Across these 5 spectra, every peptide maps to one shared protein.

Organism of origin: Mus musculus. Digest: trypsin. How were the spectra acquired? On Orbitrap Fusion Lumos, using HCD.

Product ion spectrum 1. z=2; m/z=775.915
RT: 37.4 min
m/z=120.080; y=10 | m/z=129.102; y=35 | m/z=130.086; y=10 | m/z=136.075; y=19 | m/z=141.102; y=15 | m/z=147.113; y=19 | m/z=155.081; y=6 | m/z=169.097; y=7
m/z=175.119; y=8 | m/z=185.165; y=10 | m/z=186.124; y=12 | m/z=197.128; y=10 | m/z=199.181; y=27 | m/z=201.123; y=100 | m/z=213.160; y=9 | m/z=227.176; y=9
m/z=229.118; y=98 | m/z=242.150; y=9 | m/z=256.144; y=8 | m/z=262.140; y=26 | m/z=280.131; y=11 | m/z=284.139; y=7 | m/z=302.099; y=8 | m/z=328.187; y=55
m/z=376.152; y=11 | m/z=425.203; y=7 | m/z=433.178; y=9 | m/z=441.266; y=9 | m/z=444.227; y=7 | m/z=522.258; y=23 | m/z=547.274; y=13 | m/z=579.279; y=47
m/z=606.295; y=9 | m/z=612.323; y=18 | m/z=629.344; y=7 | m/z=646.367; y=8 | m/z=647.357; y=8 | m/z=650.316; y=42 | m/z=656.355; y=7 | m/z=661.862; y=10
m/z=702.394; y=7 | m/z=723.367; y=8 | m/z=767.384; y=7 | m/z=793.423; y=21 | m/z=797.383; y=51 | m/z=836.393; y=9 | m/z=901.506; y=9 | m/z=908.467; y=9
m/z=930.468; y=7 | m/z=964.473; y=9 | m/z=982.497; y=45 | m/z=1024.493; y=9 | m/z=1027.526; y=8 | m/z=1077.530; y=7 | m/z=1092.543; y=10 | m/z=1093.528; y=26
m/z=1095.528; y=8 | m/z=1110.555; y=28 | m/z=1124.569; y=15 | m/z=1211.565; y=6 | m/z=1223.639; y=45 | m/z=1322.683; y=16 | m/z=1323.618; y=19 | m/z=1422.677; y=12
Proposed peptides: {"DIVLQK[Carbamidomethyl]FAGPYDK": "90%"}
Ion assignments:
y1 +K 147.113
y2 +D 262.140
y3 +Y 425.203
y4 +P 522.258
y5 +G 579.279
y6 +A 650.316
y7 +F 797.383
y8 +K[Carbamidomethyl] 982.497
y9 +Q 1110.555
y10 +L 1223.639
y10^2+ 612.323
y11^2+ +V 661.862
b2 +DI 229.118
b3 +V 328.187
b4 +L 441.266
b7 +QK[Carbamidomethyl]F 901.506
y1-18 129.102
y1-17 130.086
y8-18 964.473
y9-18 1092.543
y9-17 1093.528
y9-17^2+ 547.274
a2 201.123
int GP 155.081
int IV-28 185.165
int IV 213.160
int LQ 242.150
int PYD 376.152
F immonium 120.080
Y immonium 136.075

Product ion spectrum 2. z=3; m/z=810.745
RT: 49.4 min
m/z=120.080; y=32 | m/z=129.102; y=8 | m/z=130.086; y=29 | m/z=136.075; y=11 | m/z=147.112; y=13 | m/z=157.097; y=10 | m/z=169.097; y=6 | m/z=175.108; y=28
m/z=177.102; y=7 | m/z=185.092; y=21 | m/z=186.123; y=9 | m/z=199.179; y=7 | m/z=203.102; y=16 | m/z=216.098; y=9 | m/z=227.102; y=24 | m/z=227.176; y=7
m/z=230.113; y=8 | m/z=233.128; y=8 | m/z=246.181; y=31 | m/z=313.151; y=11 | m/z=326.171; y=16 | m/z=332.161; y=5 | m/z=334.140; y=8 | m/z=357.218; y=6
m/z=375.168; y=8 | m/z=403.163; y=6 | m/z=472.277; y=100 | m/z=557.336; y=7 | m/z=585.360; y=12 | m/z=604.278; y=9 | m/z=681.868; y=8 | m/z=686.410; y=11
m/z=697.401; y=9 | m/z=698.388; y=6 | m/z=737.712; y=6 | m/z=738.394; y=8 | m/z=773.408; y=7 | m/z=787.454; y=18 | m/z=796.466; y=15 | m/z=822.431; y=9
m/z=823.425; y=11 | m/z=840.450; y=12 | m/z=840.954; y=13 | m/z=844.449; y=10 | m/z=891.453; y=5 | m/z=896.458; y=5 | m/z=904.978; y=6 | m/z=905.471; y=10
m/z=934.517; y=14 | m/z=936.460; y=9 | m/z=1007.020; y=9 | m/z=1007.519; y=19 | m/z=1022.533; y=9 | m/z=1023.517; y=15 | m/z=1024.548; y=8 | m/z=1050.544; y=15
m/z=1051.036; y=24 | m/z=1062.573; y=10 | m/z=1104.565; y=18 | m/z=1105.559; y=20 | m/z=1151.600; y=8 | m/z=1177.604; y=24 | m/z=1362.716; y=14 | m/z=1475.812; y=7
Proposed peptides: {"TTQSGFEGFLK[Carbamidomethyl]DQFTTLPEVK": "90%"}
Ion assignments:
y1 +K 147.112
y2 +V 246.181
y4 +PE 472.277
y5 +L 585.360
y6 +T 686.410
y7 +T 787.454
y8 +F 934.517
y9 +Q 1062.573
y10 +D 1177.604
y11 +K[Carbamidomethyl] 1362.716
y11^2+ 681.868
y12 +L 1475.812
y12^2+ 738.394
y14^2+ +GF 840.450
y15^2+ +E 904.978
y17^2+ +GF 1007.020
y18^2+ +S 1050.544
b2 +TT 203.102
y1-18 129.102
y1-17 130.086
y3-18 357.218
y15-17^2+ 896.458
y19-18^2+ 1105.559
b2-18 185.092
b3-18 313.151
b6-18 604.278
a2 175.108
int QS 216.098
int PE 227.102
int TQ 230.113
int PEV 326.171
int GFE 334.140
F immonium 120.080
y14^2+ isotope 840.954
y17^2+ isotope 1007.519
y18^2+ isotope 1051.036

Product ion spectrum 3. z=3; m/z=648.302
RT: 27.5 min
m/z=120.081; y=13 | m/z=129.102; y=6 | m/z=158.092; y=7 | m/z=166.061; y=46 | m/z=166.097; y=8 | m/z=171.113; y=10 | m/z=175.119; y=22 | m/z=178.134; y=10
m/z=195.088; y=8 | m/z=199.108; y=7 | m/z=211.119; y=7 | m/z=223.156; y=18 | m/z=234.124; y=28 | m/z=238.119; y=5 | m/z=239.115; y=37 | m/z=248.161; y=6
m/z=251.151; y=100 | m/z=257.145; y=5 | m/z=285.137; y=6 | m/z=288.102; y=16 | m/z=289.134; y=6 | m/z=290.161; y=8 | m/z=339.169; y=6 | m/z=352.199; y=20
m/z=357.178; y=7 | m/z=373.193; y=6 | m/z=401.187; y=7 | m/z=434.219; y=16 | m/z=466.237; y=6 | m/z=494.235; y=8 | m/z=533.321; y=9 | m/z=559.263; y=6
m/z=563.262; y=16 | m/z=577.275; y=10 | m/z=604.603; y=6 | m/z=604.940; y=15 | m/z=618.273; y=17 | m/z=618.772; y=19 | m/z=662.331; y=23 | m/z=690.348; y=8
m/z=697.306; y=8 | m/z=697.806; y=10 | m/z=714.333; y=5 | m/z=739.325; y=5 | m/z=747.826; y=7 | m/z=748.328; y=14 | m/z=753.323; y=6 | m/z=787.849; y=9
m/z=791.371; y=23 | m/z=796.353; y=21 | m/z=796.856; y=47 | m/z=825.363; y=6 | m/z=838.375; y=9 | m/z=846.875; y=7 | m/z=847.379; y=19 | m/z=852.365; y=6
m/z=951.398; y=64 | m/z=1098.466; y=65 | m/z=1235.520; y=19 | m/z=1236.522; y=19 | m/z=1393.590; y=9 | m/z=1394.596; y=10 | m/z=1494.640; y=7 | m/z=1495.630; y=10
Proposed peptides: {"IHTPTGTHFC[Carbamidomethyl]EVEQMR": "99%"}
Ion assignments:
y1 +R 175.119
y3 +QM 434.219
y4 +E 563.262
y5 +V 662.331
y6 +E 791.371
y7 +C[Carbamidomethyl] 951.398
y8 +F 1098.466
y9 +H 1235.520
y9^2+ 618.273
y11 +GT 1393.590
y11^2+ 697.306
y12 +T 1494.640
y12^2+ 747.826
y13^2+ +P 796.353
y14^2+ +T 846.875
b2 +IH 251.151
b3 +T 352.199
y1-17 158.092
y2-17 289.134
y12-17^2+ 739.325
y13-17^2+ 787.849
y14-17^2+ 838.375
b7-18 690.348
a2 223.156
int TP-28 171.113
int TP 199.108
int HT-28 211.119
int HT 239.115
int VEQ-18 339.169
int VEQ 357.178
int PTGTH 494.235
F immonium 120.081
y9^2+ isotope 618.772
y11^2+ isotope 697.806
y9 isotope 1236.522
y11 isotope 1394.596

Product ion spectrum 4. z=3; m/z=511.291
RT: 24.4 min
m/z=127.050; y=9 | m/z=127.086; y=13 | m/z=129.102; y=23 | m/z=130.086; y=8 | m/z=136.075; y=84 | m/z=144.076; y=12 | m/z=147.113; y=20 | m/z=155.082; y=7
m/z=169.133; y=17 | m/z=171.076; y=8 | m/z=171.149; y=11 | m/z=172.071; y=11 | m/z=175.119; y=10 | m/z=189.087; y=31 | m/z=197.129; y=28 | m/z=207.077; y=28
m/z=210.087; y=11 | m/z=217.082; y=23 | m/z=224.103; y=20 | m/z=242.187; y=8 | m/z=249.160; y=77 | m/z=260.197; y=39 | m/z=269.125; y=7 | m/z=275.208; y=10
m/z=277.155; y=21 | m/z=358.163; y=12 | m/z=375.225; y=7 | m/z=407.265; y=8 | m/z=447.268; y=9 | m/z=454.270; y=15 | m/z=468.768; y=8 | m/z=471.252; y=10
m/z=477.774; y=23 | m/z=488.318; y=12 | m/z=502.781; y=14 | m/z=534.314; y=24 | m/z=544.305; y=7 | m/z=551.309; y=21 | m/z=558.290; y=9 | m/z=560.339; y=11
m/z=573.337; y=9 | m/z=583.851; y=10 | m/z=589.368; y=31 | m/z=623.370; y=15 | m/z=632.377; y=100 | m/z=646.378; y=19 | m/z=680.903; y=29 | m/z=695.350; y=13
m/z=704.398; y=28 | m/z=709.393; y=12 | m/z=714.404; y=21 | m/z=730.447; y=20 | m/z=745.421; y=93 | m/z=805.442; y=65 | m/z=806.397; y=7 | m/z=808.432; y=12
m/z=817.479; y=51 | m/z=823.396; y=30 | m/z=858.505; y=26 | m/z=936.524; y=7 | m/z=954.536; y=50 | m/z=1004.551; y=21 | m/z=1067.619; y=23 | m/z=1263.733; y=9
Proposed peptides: {"NGPPVIHSGIK[Carbamidomethyl]DLK": "90%"}
Ion assignments:
y1 +K 147.113
y2 +L 260.197
y3 +D 375.225
y4 +K[Carbamidomethyl] 560.339
y6 +GI 730.447
y7 +S 817.479
y8 +H 954.536
y8^2+ 477.774
y9 +I 1067.619
y9^2+ 534.314
y10^2+ +V 583.851
y11 +P 1263.733
y11^2+ 632.377
y12^2+ +P 680.903
y12^3+ 454.270
b2 +NG 172.071
b3 +P 269.125
y1-18 129.102
y1-17 130.086
y2-18 242.187
y8-18 936.524
y8-18^2+ 468.768
y11-18^2+ 623.370
a2 144.076
int PPVI 407.265

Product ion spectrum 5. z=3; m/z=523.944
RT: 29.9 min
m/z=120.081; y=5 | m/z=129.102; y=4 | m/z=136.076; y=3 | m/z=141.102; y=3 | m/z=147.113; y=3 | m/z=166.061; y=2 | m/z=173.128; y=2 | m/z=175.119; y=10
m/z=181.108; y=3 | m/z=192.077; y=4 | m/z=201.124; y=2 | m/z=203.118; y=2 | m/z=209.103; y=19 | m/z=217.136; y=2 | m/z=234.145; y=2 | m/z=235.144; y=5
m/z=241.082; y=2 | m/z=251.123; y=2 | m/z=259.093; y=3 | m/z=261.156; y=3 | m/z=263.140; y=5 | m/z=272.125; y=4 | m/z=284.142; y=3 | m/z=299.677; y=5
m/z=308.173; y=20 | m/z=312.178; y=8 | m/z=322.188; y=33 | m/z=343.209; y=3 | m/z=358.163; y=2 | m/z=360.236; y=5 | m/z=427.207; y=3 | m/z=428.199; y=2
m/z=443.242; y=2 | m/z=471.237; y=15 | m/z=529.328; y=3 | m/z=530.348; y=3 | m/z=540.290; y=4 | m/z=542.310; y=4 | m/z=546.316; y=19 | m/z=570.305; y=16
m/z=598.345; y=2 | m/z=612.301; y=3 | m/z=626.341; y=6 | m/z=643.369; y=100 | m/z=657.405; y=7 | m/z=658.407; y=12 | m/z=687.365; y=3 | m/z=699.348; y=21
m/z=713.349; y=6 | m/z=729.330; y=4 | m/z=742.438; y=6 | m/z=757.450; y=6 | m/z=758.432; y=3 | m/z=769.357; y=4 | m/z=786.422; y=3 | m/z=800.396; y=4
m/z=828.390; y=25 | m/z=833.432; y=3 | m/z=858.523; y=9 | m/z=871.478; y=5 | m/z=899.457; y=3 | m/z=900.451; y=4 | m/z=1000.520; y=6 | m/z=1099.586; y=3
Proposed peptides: {"AHVYVEEVPWK[Carbamidomethyl]R": "90%"}
Ion assignments:
y1 +R 175.119
y2 +K[Carbamidomethyl] 360.236
y3 +W 546.316
y4 +P 643.369
y4^2+ 322.188
y5 +V 742.438
y6 +E 871.478
y7 +E 1000.520
y8 +V 1099.586
b2 +AH 209.103
b3 +V 308.173
b4 +Y 471.237
b5 +V 570.305
b6 +E 699.348
b7 +E 828.390
y2-17 343.209
y4-17 626.341
a2 181.108
a4 443.242
a5 542.310
a7 800.396
int VY-28 235.144
int EE-18 241.082
int EE 259.093
int VY 263.140
int PW 284.142
int VEE 358.163
Y immonium 136.076

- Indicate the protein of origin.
  Uricase (Uox, P25688).

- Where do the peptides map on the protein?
  AHVYVEEVPWKR (108-119), IHTPTGTHFCEVEQMR (132-147), NGPPVIHSGIKDLK (148-161), TTQSGFEGFLKDQFTTLPEVK (165-185), DIVLQKFAGPYDK (215-227).

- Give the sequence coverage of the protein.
  They cover 76 of 303 residues (25%).